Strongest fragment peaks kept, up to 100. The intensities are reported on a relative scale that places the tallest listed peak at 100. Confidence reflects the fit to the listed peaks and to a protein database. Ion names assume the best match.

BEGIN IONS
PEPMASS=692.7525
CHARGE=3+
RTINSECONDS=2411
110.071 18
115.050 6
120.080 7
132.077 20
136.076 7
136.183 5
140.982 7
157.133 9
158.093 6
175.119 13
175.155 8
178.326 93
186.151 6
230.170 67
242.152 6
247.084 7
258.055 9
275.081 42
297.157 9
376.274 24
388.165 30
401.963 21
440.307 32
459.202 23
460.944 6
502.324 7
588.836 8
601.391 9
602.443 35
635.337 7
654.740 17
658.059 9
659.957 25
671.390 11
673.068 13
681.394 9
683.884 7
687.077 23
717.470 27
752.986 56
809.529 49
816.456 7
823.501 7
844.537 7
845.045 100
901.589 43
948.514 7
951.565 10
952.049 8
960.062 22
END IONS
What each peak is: 376.274 y1 +K[TMT6plex], 602.443 y4(2+) +K[TMT6plex]K[TMT6plex]L, 659.957 y5(2+) +D, 717.470 y6(2+) +D, 752.986 y7(2+) +A, 809.529 y8(2+) +L, 845.045 y9(2+) +A, 901.589 y10(2+) +L, 601.391 y10(3+), 654.740 y11(3+) +C[Carbamidomethyl], 275.081 b2 +NC[Carbamidomethyl], 388.165 b3 +L, 459.202 b4 +A, 258.055 b2-NH3, 247.084 a2, 687.077 parent-NH3(3+), 230.170 whole tag
Best candidate: NC[Carbamidomethyl]LALADDK[TMT6plex]K[TMT6plex]LK[TMT6plex] (99%)
Mods: carbamidomethylation on C2, a TMT 6/10/11-plex tag on K9, a TMT 6/10/11-plex tag on K10 and a TMT 6/10/11-plex tag on K12
Theoretical neutral mass: 2075.2381 Da
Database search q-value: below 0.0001
Protein: Core histone macro-H2A.1 (MACROH2A1, O75367)
Protein's organism: Homo sapiens
Measured neutral mass: 2075.236 Da

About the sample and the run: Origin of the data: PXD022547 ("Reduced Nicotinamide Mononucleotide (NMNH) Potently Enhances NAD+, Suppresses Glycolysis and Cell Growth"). The sample is from Homo sapiens. Recorded for this sample: material: cultured cells. enzyme=trypsin. Fragmentation by HCD; spectra measured on Orbitrap Fusion Lumos.